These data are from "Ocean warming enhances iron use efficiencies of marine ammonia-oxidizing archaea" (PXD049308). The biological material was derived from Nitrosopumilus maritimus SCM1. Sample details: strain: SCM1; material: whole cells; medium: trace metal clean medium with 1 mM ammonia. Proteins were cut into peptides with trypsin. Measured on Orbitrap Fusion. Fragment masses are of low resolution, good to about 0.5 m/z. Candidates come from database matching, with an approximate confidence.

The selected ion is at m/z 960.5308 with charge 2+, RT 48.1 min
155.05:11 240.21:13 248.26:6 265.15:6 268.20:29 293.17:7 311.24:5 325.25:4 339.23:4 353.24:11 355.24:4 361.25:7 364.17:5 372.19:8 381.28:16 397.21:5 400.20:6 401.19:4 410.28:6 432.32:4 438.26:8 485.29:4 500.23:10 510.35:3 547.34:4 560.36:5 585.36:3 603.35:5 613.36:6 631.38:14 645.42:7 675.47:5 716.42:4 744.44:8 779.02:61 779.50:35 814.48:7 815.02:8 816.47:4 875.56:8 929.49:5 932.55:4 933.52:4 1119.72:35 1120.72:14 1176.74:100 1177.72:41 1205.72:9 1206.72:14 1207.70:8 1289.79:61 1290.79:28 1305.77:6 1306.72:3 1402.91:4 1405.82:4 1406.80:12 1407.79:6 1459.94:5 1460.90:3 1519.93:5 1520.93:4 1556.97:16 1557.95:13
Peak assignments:
y2	248.26
y3	361.25
y5	547.34
y6	675.47
y8	875.56
y10	1119.72
y10++	560.36
y11	1176.74
y12	1289.79
y12++	645.42
y13	1402.91
y14	1459.94
y15	1556.97
y15++	779.02
y16++	814.48
b2	293.17
b3	364.17
b6	631.38
b7	744.44
b5-H2O	500.23
b6-H2O	613.36
a2	265.15
a6	603.35
a7	716.42
y10 13C	1120.72
y11 13C	1177.72
y12 13C	1290.79
y15 13C	1557.95
Plausible peptides:
  EYAPGIIGPFSLQSVITK (0.99)
Modifications: none
Mass error: +3.5 ppm
Matched intensity: 64%
Bond coverage: 12 of 17
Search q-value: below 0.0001
Measured neutral mass: 1919.047 Da